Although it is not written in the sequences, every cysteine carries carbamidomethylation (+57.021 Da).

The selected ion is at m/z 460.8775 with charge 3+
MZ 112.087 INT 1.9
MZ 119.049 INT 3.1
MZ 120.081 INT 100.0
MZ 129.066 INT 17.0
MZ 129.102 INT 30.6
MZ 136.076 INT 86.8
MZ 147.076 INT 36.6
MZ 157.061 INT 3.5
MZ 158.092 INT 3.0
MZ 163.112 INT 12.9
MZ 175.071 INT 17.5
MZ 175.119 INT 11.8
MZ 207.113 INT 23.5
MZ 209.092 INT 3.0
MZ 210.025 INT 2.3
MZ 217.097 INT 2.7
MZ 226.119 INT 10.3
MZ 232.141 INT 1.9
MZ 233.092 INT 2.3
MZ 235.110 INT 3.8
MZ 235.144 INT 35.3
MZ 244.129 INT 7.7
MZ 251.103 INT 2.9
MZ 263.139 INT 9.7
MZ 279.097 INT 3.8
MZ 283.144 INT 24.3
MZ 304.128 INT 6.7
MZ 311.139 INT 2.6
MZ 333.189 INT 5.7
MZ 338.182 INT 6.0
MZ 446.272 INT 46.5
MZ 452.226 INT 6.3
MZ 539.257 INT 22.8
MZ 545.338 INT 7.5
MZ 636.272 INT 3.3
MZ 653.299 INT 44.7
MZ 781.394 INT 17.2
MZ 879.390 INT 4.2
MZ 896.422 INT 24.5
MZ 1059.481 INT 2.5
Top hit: SSFYDKNSNYR
How sure: 99%
Calculated mass: 1379.6106 Da; Precursor mass error: +0.1 ppm; Share of listed intensity explained: 71%; Backbone bonds with an ion: 9 of 10; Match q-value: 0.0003; Protein match: Phycobilisome rod-core linker polypeptide (Synpcc7942_2030, Q31LK9); Taxon: Synechococcus elongatus
Marked peaks:
MZ 112.087 INT 1.9 = imm. R-NH3
MZ 119.049 INT 3.1 = ?
MZ 120.081 INT 100.0 = imm. F
MZ 129.066 INT 17.0 = ?
MZ 129.102 INT 30.6 = ?
MZ 136.076 INT 86.8 = imm. Y
MZ 147.076 INT 36.6 = a2
MZ 157.061 INT 3.5 = b2-H2O
MZ 158.092 INT 3.0 = y1-NH3
MZ 163.112 INT 12.9 = ?
MZ 175.071 INT 17.5 = b2
MZ 175.119 INT 11.8 = y1
MZ 207.113 INT 23.5 = int. SF-CO
MZ 209.092 INT 3.0 = ?
MZ 210.025 INT 2.3 = ?
MZ 217.097 INT 2.7 = int. SF-H2O
MZ 226.119 INT 10.3 = ?
MZ 232.141 INT 1.9 = ?
MZ 233.092 INT 2.3 = ?
MZ 235.110 INT 3.8 = int. SF
MZ 235.144 INT 35.3 = ?
MZ 244.129 INT 7.7 = int. DK
MZ 251.103 INT 2.9 = int. YD-CO
MZ 263.139 INT 9.7 = ?
MZ 279.097 INT 3.8 = int. YD
MZ 283.144 INT 24.3 = int. FY-CO
MZ 304.128 INT 6.7 = b3-H2O
MZ 311.139 INT 2.6 = int. FY
MZ 333.189 INT 5.7 = ?
MZ 338.182 INT 6.0 = y2
MZ 446.272 INT 46.5 = ?
MZ 452.226 INT 6.3 = y3
MZ 539.257 INT 22.8 = y4
MZ 545.338 INT 7.5 = ?
MZ 636.272 INT 3.3 = y5-NH3
MZ 653.299 INT 44.7 = y5
MZ 781.394 INT 17.2 = y6
MZ 879.390 INT 4.2 = y7-NH3
MZ 896.422 INT 24.5 = y7
MZ 1059.481 INT 2.5 = y8

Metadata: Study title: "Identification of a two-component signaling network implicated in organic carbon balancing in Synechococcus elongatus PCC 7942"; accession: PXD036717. The biological source of the sample is Synechococcus elongatus PCC 7942 = FACHB-805. APEX2 proximity labeling with biotin phenol and H2O2, streptavidin enrichment, SDS-PAGE, in-gel trypsin digestion; nanoLC C18 with Easy-nLC 1000, Q Exactive, top-15 DDA with HCD. Conditions of this sample: strain: PCC 7942; material: cells; genotype: sucrose export strain (CscB-SPS); extract: streptavidin-enriched biotinylated proteins; comparison: RpaA-APEX2 bait versus parent strain without fusion. Digested with trypsin. The instrument used was Q Exactive. Multiply charged fragments may be listed at their singly charged m/z, since the data were charge-deconvoluted.